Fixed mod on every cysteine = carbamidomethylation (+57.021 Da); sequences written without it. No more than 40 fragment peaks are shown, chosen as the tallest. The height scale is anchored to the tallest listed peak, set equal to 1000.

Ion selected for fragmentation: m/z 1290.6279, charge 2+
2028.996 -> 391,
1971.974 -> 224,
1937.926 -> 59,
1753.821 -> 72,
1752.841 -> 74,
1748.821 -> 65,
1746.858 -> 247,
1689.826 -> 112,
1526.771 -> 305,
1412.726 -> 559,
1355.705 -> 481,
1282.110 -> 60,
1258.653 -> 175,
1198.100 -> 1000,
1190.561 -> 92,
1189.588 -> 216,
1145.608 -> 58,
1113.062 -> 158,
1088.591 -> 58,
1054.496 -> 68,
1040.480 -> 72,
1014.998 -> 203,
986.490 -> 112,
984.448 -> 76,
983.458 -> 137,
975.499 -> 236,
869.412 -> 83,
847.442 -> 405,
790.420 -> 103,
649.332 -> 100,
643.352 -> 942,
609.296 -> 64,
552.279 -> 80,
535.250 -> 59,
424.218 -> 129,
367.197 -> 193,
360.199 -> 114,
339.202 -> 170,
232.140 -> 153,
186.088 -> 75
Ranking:
- GQP[+15.9949]GPVGPQGYNGPP[+15.9949]GLQGFP[+15.9949]GLQGR [moderate]
Neutral mass: 2579.241 Da
Fragment ions:
- 232.140: y(2)
- 360.199: y(3)
- 643.352: y(6)
- 790.420: y(7)
- 847.442: y(8)
- 975.499: y(9)
- 1088.591: y(10)
- 1145.608: y(11)
- 1258.653: y(12)
- 1355.705: y(13)
- 1412.726: y(14)
- 1526.771: y(15)
- 1689.826: y(16)
- 1746.858: y(17)
- 1971.974: y(19)
- 986.490: y(19)++
- 2028.996: y(20)
- 1014.998: y(20)++
- 1113.062: y(22)++
- 1198.100: y(24)++
- 186.088: b(2)
- 552.279: b(6)
- 609.296: b(7)
- 1054.496: b(11)
- 1937.926: b(20)
- 1189.588: y(24)-NH3++
- 535.250: b(6)-NH3
- 1282.110: prec-NH3++
- 367.197: internal P[+15.9949]GPV
- 424.218: internal P[+15.9949]GPVG

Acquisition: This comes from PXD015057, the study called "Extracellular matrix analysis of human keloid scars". The specimen is from Homo sapiens. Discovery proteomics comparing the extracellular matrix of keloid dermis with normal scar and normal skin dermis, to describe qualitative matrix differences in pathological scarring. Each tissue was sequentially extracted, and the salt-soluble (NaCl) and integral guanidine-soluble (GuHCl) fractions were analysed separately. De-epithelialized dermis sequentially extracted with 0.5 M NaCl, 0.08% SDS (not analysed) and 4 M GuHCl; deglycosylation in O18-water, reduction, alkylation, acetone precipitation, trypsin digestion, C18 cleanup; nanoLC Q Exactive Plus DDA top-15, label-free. Recorded for this sample: material: dermis (de-epithelialized skin); extract: 0.5 M sodium chloride (loosely bound ECM fraction). enzyme=trypsin.